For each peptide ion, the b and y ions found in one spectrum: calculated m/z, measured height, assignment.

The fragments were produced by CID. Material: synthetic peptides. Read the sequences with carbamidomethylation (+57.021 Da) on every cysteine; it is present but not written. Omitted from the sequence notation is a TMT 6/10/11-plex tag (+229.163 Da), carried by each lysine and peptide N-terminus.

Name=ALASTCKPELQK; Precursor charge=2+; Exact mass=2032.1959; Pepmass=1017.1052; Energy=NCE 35
│ peak │ MZ │ RelativeIntensity │ label │
│ 1 │ 301.2073 │ 0.08 │ b1 │
│ 2 │ 376.2757 │ 0.18 │ y1 │
│ 3 │ 414.2914 │ 0.19 │ b2 │
│ 4 │ 485.3285 │ 0.22 │ b3 │
│ 5 │ 504.3343 │ 0.09 │ y2 │
│ 6 │ 572.3605 │ 0.13 │ b4 │
│ 7 │ 595.8520 │ 0.06 │ b7++ │
│ 8 │ 600.8895 │ 0.04 │ y6++ │
│ 9 │ 617.4184 │ 0.28 │ y3 │
│ 10 │ 673.4082 │ 0.07 │ b5 │
│ 11 │ 680.9048 │ 0.07 │ y7++ │
│ 12 │ 708.8997 │ 0.10 │ b9++ │
│ 13 │ 731.4286 │ 0.07 │ y8++ │
│ 14 │ 746.4610 │ 0.02 │ y4 │
│ 15 │ 765.4417 │ 0.12 │ b10++ │
│ 16 │ 774.9446 │ 0.16 │ y9++ │
│ 17 │ 810.4632 │ 0.13 │ y10++ │
│ 18 │ 829.4710 │ 0.21 │ b11++ │
│ 19 │ 833.4388 │ 0.07 │ b6 │
│ 20 │ 843.5137 │ 1.00 │ y5 │
│ 21 │ 867.0052 │ 0.31 │ y11++ │
│ 22 │ 1190.6968 │ 0.55 │ b7 │
│ 23 │ 1200.7716 │ 0.16 │ y6 │
│ 24 │ 1360.8022 │ 0.17 │ y7 │
│ 25 │ 1416.7921 │ 0.23 │ b9 │
│ 26 │ 1461.8500 │ 0.13 │ y8 │
│ 27 │ 1529.8762 │ 0.13 │ b10 │
│ 28 │ 1548.8820 │ 0.23 │ y9 │
│ 29 │ 1619.9191 │ 0.14 │ y10 │
│ 30 │ 1657.9347 │ 0.16 │ b11 │
│ 31 │ 1733.0032 │ 0.07 │ y11 │
//

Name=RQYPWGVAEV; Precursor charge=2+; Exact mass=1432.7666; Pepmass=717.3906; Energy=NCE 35
│ peak │ MZ │ RelativeIntensity │ label │
│ 1 │ 386.2713 │ 0.03 │ b1 │
│ 2 │ 480.7663 │ 0.06 │ b5++ │
│ 3 │ 509.2770 │ 0.30 │ b6++ │
│ 4 │ 514.3299 │ 0.03 │ b2 │
│ 5 │ 558.8112 │ 0.28 │ b7++ │
│ 6 │ 594.3298 │ 0.43 │ b8++ │
│ 7 │ 658.8511 │ 1.00 │ b9++ │
│ 8 │ 660.3351 │ 0.09 │ y6 │
│ 9 │ 677.3932 │ 0.13 │ b3 │
│ 10 │ 757.3879 │ 0.08 │ y7 │
│ 11 │ 774.4460 │ 0.01 │ b4 │
│ 12 │ 920.4512 │ 0.02 │ y8 │
│ 13 │ 960.5253 │ 0.05 │ b5 │
│ 14 │ 1017.5468 │ 0.06 │ b6 │
│ 15 │ 1116.6152 │ 0.07 │ b7 │
│ 16 │ 1187.6523 │ 0.05 │ b8 │
//

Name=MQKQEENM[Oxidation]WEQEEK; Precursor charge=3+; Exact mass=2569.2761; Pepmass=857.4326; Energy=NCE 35
│ peak │ MZ │ RelativeIntensity │ label │
│ 1 │ 376.2757 │ 0.50 │ y1 │
│ 2 │ 505.3183 │ 0.75 │ y2 │
│ 3 │ 552.3178 │ 0.75 │ b5++ │
│ 4 │ 616.8391 │ 0.75 │ b6++ │
│ 5 │ 634.3609 │ 0.50 │ y3 │
│ 6 │ 673.8606 │ 1.00 │ b7++ │
│ 7 │ 747.3783 │ 0.75 │ b8++ │
│ 8 │ 762.4195 │ 0.75 │ y4 │
│ 9 │ 840.4179 │ 0.50 │ b9++ │
│ 10 │ 891.4621 │ 1.00 │ y5 │
│ 11 │ 904.9392 │ 1.00 │ b10++ │
│ 12 │ 968.9685 │ 0.50 │ b11++ │
│ 13 │ 1033.4897 │ 0.50 │ b12++ │
│ 14 │ 1077.5414 │ 0.50 │ y6 │
│ 15 │ 1098.0111 │ 0.50 │ b13++ │
//

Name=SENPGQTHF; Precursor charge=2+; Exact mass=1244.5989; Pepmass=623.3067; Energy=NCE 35
│ peak │ MZ │ RelativeIntensity │ label │
│ 1 │ 303.1452 │ 0.37 │ y2 │
│ 2 │ 317.2022 │ 0.03 │ b1 │
│ 3 │ 404.1928 │ 0.21 │ y3 │
│ 4 │ 446.2448 │ 0.14 │ b2 │
│ 5 │ 465.2092 │ 0.02 │ y8++ │
│ 6 │ 532.2514 │ 0.61 │ y4 │
│ 7 │ 540.7672 │ 0.88 │ b8++ │
│ 8 │ 560.2878 │ 0.61 │ b3 │
│ 9 │ 589.2729 │ 0.04 │ y5 │
│ 10 │ 657.3405 │ 0.03 │ b4 │
│ 11 │ 686.3256 │ 0.35 │ y6 │
│ 12 │ 714.3620 │ 0.16 │ b5 │
│ 13 │ 800.3686 │ 0.07 │ y7 │
│ 14 │ 842.4205 │ 0.85 │ b6 │
│ 15 │ 929.4112 │ 0.01 │ y8 │
│ 16 │ 943.4683 │ 1.00 │ b7 │
//

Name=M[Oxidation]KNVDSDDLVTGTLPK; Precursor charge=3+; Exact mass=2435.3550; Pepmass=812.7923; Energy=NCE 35
│ peak │ MZ │ RelativeIntensity │ label │
│ 1 │ 344.2338 │ 0.01 │ y4++ │
│ 2 │ 376.2757 │ 0.20 │ y1 │
│ 3 │ 377.2056 │ 0.04 │ b1 │
│ 4 │ 472.8026 │ 0.08 │ y7++ │
│ 5 │ 473.3285 │ 1.00 │ y2 │
│ 6 │ 474.2910 │ 0.24 │ b4++ │
│ 7 │ 531.8045 │ 0.22 │ b5++ │
│ 8 │ 575.3206 │ 0.02 │ b6++ │
│ 9 │ 586.4125 │ 0.15 │ y3 │
│ 10 │ 632.8340 │ 0.25 │ b7++ │
│ 11 │ 644.3715 │ 0.02 │ y10++ │
│ 12 │ 687.4603 │ 0.16 │ y4 │
│ 13 │ 690.3475 │ 0.46 │ b8++ │
│ 14 │ 734.4635 │ 0.04 │ b2 │
│ 15 │ 744.4817 │ 0.34 │ y5 │
│ 16 │ 745.4010 │ 0.12 │ y12++ │
│ 17 │ 746.8895 │ 0.40 │ b9++ │
│ 18 │ 794.9352 │ 0.18 │ y13++ │
│ 19 │ 796.4237 │ 0.74 │ b10++ │
│ 20 │ 845.5294 │ 0.54 │ y6 │
│ 21 │ 846.9476 │ 0.33 │ b11++ │
│ 22 │ 851.9567 │ 0.01 │ y14++ │
│ 23 │ 875.4583 │ 0.25 │ b12++ │
│ 24 │ 925.9821 │ 0.45 │ b13++ │
│ 25 │ 944.5978 │ 0.14 │ y7 │
│ 26 │ 947.5748 │ 0.02 │ b4 │
│ 27 │ 982.5242 │ 0.64 │ b14++ │
│ 28 │ 1030.5856 │ 0.10 │ y15++ │
│ 29 │ 1057.6819 │ 0.12 │ y8 │
│ 30 │ 1062.6018 │ 0.05 │ b5 │
│ 31 │ 1172.7089 │ 0.08 │ y9 │
│ 32 │ 1287.7357 │ 0.01 │ y10 │
│ 33 │ 1374.7678 │ 0.05 │ y11 │
│ 34 │ 1379.6877 │ 0.02 │ b8 │
│ 35 │ 1492.7717 │ 0.01 │ b9 │
│ 36 │ 1591.8402 │ 0.02 │ b10 │
//

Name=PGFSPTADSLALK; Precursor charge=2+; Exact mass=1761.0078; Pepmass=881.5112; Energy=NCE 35
│ peak │ MZ │ RelativeIntensity │ label │
│ 1 │ 376.2757 │ 0.26 │ y1 │
│ 2 │ 384.2444 │ 0.11 │ b2 │
│ 3 │ 489.3598 │ 0.19 │ y2 │
│ 4 │ 531.3129 │ 0.38 │ b3 │
│ 5 │ 560.3969 │ 0.21 │ y3 │
│ 6 │ 572.8424 │ 0.01 │ y9++ │
│ 7 │ 618.3448 │ 0.42 │ b4 │
│ 8 │ 673.4810 │ 0.06 │ y4 │
│ 9 │ 715.3976 │ 0.01 │ b5 │
│ 10 │ 760.5130 │ 1.00 │ y5 │
│ 11 │ 816.4453 │ 0.13 │ b6 │
│ 12 │ 887.4824 │ 0.03 │ b7 │
│ 13 │ 946.5771 │ 0.08 │ y7 │
│ 14 │ 1002.5094 │ 0.98 │ b8 │
│ 15 │ 1047.6248 │ 0.06 │ y8 │
│ 16 │ 1089.5414 │ 0.11 │ b9 │
│ 17 │ 1144.6775 │ 0.72 │ y9 │
│ 18 │ 1202.6255 │ 0.18 │ b10 │
│ 19 │ 1231.7096 │ 0.34 │ y10 │
│ 20 │ 1273.6626 │ 0.28 │ b11 │
│ 21 │ 1378.7780 │ 0.10 │ y11 │
│ 22 │ 1386.7467 │ 0.25 │ b12 │
│ 23 │ 1435.7994 │ 0.04 │ y12 │
//

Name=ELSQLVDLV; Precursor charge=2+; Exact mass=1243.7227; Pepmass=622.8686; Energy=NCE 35
│ peak │ MZ │ RelativeIntensity │ label │
│ 1 │ 231.1703 │ 0.11 │ y2 │
│ 2 │ 346.1973 │ 0.33 │ y3 │
│ 3 │ 445.2657 │ 0.11 │ y4 │
│ 4 │ 472.2969 │ 0.22 │ b2 │
│ 5 │ 558.3497 │ 0.11 │ y5 │
│ 6 │ 559.3289 │ 0.11 │ b3 │
│ 7 │ 687.3875 │ 0.22 │ b4 │
│ 8 │ 800.4716 │ 0.22 │ b5 │
│ 9 │ 899.5400 │ 1.00 │ b6 │
│ 10 │ 1014.5669 │ 1.00 │ b7 │
//

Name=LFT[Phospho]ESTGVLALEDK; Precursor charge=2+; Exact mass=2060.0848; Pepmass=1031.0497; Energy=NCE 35
│ peak │ MZ │ RelativeIntensity │ label │
│ 1 │ 343.2543 │ 0.26 │ b1 │
│ 2 │ 376.2757 │ 0.90 │ y1 │
│ 3 │ 490.3227 │ 0.28 │ b2 │
│ 4 │ 491.3027 │ 0.26 │ y2 │
│ 5 │ 508.8131 │ 0.04 │ y7++ │
│ 6 │ 537.3239 │ 0.02 │ y8++ │
│ 7 │ 620.3453 │ 0.33 │ y3 │
│ 8 │ 631.3637 │ 0.02 │ y10++ │
│ 9 │ 671.3367 │ 0.07 │ b3 │
│ 10 │ 733.4293 │ 0.32 │ y4 │
│ 11 │ 786.3920 │ 0.17 │ y12++ │
│ 12 │ 800.3793 │ 0.28 │ b4 │
│ 13 │ 804.4664 │ 0.46 │ y5 │
│ 14 │ 859.9262 │ 0.14 │ y13++ │
│ 15 │ 887.4113 │ 0.14 │ b5 │
│ 16 │ 917.5505 │ 0.74 │ y6 │
│ 17 │ 988.4590 │ 1.00 │ b6 │
│ 18 │ 1016.6190 │ 0.22 │ y7 │
│ 19 │ 1045.4805 │ 0.07 │ b7 │
│ 20 │ 1073.6404 │ 0.43 │ y8 │
│ 21 │ 1144.5488 │ 0.29 │ b8 │
│ 22 │ 1174.6881 │ 0.32 │ y9 │
│ 23 │ 1257.6329 │ 0.23 │ b9 │
│ 24 │ 1261.7201 │ 0.57 │ y10 │
│ 25 │ 1328.6700 │ 0.12 │ b10 │
│ 26 │ 1390.7627 │ 0.85 │ y11 │
│ 27 │ 1441.7542 │ 0.14 │ b11 │
│ 28 │ 1570.7968 │ 0.16 │ b12 │
│ 29 │ 1571.7767 │ 0.12 │ y12 │
│ 30 │ 1685.8236 │ 0.40 │ b13 │
│ 31 │ 1718.8451 │ 0.10 │ y13 │
//

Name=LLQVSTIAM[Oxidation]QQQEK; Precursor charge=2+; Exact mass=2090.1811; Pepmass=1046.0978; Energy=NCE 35
│ peak │ MZ │ RelativeIntensity │ label │
│ 1 │ 343.2543 │ 0.21 │ b1 │
│ 2 │ 376.2757 │ 0.79 │ y1 │
│ 3 │ 456.3383 │ 0.50 │ b2 │
│ 4 │ 505.3183 │ 0.29 │ y2 │
│ 5 │ 584.3969 │ 0.79 │ b3 │
│ 6 │ 633.3769 │ 0.21 │ y3 │
│ 7 │ 683.4653 │ 0.79 │ b4 │
│ 8 │ 761.4355 │ 0.29 │ y4 │
│ 9 │ 770.4974 │ 0.57 │ b5 │
│ 10 │ 818.4323 │ 0.21 │ y12++ │
│ 11 │ 871.5450 │ 0.43 │ b6 │
│ 12 │ 874.9744 │ 0.21 │ y13++ │
│ 13 │ 889.4941 │ 0.36 │ y5 │
│ 14 │ 984.6291 │ 1.00 │ b7 │
│ 15 │ 1036.5294 │ 0.43 │ y6 │
│ 16 │ 1055.6663 │ 0.43 │ b8 │
│ 17 │ 1107.5665 │ 0.86 │ y7 │
│ 18 │ 1202.7017 │ 0.21 │ b9 │
│ 19 │ 1220.6506 │ 0.21 │ y8 │
│ 20 │ 1321.6984 │ 0.14 │ y9 │
│ 21 │ 1330.7601 │ 0.07 │ b10 │
│ 22 │ 1408.7303 │ 0.50 │ y10 │
│ 23 │ 1458.8187 │ 0.14 │ b11 │
│ 24 │ 1507.7987 │ 0.14 │ y11 │
│ 25 │ 1635.8573 │ 0.21 │ y12 │
│ 26 │ 1715.9199 │ 0.14 │ b13 │
│ 27 │ 1748.9414 │ 0.07 │ y13 │
//